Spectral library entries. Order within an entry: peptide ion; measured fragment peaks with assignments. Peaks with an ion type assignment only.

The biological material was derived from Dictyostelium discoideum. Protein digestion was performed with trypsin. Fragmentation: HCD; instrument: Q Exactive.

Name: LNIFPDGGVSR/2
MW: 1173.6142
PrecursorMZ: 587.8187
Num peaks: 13
86.097 999 immonium L/I
87.056 44 immonium N
120.082 245 immonium F
175.120 107 y1
200.140 114 a2
211.109 100 b2-NH3
228.135 874 b2
341.220 191 b3
475.265 255 y5
590.292 39 y6
687.345 598 y7
834.412 235 y8
947.494 102 y9
Reliability: very high, 99%